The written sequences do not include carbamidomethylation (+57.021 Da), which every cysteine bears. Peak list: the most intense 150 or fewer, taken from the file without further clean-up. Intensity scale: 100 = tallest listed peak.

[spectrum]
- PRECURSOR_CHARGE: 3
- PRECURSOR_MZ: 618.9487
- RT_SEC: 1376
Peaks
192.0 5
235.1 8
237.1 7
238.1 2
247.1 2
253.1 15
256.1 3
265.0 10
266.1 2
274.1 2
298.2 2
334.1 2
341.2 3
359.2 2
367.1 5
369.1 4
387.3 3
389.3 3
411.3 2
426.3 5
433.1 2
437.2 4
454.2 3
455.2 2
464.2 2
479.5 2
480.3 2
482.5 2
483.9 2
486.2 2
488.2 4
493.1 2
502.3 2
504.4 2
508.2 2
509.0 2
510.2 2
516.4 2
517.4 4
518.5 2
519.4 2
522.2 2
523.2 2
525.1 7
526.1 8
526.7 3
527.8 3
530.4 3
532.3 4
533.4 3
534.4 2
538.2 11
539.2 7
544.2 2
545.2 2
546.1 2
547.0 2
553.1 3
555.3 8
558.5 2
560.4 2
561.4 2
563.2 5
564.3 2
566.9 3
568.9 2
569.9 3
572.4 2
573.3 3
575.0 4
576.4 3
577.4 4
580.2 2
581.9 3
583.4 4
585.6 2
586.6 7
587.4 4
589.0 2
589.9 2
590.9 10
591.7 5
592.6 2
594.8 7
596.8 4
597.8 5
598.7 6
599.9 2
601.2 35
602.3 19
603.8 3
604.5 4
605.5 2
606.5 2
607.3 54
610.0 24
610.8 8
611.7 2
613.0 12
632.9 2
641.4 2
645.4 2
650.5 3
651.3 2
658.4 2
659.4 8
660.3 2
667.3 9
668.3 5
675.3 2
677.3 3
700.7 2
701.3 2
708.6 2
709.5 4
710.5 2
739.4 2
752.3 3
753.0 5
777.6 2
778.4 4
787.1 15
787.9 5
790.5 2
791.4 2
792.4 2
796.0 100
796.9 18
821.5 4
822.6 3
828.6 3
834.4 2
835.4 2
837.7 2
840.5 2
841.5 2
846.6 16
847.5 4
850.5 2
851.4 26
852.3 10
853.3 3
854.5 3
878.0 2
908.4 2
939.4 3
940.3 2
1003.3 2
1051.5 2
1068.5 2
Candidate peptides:
- YTSSTHYYGQETYVR	confident
Modifications: none
Formula: C83H115N21O28
Backbone bonds with an ion: 8 of 14
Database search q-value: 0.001
Observed mass: 1853.824 Da
Peptide ends: one end was not made by the enzyme
Annotated peaks: 265.0 = b2, 274.1 = y2, 437.2 = y3, 538.2 = y4, 613.0 = p-H2O+++, 667.3 = y5, 668.3 = y5 M+1, 677.3 = b6, 787.1 = y13-H2O++, 796.0 = y13++, 846.6 = y14++, 1003.3 = b8

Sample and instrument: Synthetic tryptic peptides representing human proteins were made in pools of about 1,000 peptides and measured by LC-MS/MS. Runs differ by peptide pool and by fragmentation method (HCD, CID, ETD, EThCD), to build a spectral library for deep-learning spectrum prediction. Recorded for this sample: run type: standard; material: synthetic tryptic peptide pool. The instrument in this experiment was Orbitrap Fusion ETD; ions were fragmented by CID. Low-resolution MS/MS; allow 0.5 m/z on fragment masses. The sample consists of synthetic peptides.